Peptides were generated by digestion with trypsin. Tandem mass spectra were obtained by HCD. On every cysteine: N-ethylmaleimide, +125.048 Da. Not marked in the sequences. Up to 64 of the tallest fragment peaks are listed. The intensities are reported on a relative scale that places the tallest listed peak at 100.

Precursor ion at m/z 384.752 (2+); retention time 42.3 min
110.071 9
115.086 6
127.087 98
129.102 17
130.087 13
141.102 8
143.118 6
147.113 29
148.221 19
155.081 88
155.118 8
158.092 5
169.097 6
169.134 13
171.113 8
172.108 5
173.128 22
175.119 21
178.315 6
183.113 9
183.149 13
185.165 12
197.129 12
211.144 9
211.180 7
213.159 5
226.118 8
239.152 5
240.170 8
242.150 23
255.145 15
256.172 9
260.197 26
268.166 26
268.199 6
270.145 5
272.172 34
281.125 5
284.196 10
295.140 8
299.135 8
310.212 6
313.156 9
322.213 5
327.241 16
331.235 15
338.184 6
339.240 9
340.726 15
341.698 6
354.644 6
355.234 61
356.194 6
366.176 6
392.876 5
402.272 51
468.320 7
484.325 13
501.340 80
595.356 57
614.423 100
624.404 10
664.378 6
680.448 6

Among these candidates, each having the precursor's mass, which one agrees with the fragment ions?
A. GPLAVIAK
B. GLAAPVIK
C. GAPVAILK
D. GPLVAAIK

Best fit: D
For the b and y ions, the match counts are 6 for A, 4 for B, 3 for C and 8 for D.

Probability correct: 0.99
Fragment ions:
a2: 127.087
y1-H2O: 129.102
y1-NH3: 130.087
int. VA-CO: 143.118
y1: 147.113
b2: 155.081
int. VA: 171.113
int. PL-CO: 183.149
int. LV-CO: 185.165
int. PL: 211.144
int. LV: 213.159
a3: 240.170
int. VAA: 242.150
y2: 260.197
b3: 268.166
int. LVA: 284.196
int. PLV: 310.212
y3: 331.235
int. LVAA: 355.234
y4: 402.272
y5: 501.340
y6: 614.423